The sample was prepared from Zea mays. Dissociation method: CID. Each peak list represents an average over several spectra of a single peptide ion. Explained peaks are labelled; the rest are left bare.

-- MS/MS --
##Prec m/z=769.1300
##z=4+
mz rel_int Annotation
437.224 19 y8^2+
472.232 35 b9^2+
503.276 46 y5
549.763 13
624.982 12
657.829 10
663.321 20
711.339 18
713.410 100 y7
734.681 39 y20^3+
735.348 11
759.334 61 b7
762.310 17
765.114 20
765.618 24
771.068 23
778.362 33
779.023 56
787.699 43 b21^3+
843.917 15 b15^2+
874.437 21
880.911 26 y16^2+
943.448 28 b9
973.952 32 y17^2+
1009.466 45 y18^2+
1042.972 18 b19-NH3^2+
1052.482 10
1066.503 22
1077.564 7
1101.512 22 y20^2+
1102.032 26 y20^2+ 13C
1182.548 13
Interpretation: KGC[Carbamidomethyl]TPSQLALAWVHHQGN[Deamidated]DVC[Carbamidomethyl]PIPGTTK
Probability: 65%
Other possibilities: KGC[Carbamidomethyl]TPSQLALAWVHHQ[Deamidated]GNDVC[Carbamidomethyl]PIPGTTK [20%]